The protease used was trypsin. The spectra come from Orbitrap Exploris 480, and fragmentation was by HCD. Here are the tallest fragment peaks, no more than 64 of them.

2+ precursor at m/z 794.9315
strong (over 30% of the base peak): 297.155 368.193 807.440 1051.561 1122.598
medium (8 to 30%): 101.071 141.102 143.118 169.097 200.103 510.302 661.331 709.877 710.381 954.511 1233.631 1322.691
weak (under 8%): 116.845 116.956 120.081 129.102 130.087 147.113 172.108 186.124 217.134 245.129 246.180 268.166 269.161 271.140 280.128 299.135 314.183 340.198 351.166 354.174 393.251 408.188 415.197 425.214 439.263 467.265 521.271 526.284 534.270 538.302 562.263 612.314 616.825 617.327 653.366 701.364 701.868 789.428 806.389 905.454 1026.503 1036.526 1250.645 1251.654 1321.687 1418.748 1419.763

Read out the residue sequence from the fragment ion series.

The precursor at m/z 794.9315, charge 2+, has a neutral mass of 1587.848 Da.

y series read C-terminus first; origin at water plus a proton (19.018):
y1 147.113: +128.095 = K
y2 246.180: +99.067 = V
y3 393.251: +147.071 = F
y5 653.366: +260.115 = a gap that fits L/I + M(+15.99), or P + Y (order open)
y6 710.381: +57.015 = G
y7 807.440: +97.059 = P
y8 954.511: +147.071 = F
y9 1051.561: +97.050 = P
y10 1122.598: +71.037 = A
y11 1250.645: +128.047 = Q
y12 1321.687: +71.042 = A
y13 1418.748: +97.061 = P
Delta mass, final y ion to intact peptide (MH+): 170.11 = a gap that fits A + V, or G + L/I (order open)

b series, N-terminal residue first, counted from a proton (1.007):
b(n) 268.166: +267.159 = an unread stretch
b(n) 467.265: +199.099 = a gap that fits A + Q (order open)
b(n) 538.302: +71.037 = A

Reading, N- to C-terminus: [gap 170.11]PAQAPFPG[gap 260.115]FVK (unresolved stretches are given as masses).

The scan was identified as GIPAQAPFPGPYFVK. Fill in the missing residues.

GI weighs 170.106, for the gap of 170.11.
PY weighs 260.116, for the gap of 260.115.
The whole peptide comes to 1587.845 Da, against 1587.848 measured.

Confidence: high, 99%
Labelled peaks:
  147.113 y1
  246.180 y2
  393.251 y3
  653.366 y5
  710.381 y6
  807.440 y7
  954.511 y8
  1051.561 y9
  526.284 y9^2+
  1122.598 y10
  1250.645 y11
  1321.687 y12
  1418.748 y13
  709.877 y13^2+
  268.166 b3
  467.265 b5
  538.302 b6
  129.102 y1-H2O
  130.087 y1-NH3
  1233.631 y11-NH3
  617.327 y11-NH3^2+
  701.364 y13-NH3^2+
  521.271 b6-NH3
  143.118 a2
  439.263 a5
  510.302 a6
  141.102 int PA-CO
  169.097 int PA
  172.108 int AQ-CO
  200.103 int AQ
  217.134 int PF-CO
  245.129 int PF
  271.140 int AQA
  297.155 int PAQ
  368.193 int PAQA
  408.188 int PYF
  415.197 int PGPY
  562.263 int PGPYF
  612.314 int PAQAPF
  661.331 int PGPYFV
  101.071 immonium Q
  120.081 immonium F
  701.868 y13-NH3^2+ 13C
  1251.654 y11 13C
  1322.691 y12 13C
  1419.763 y13 13C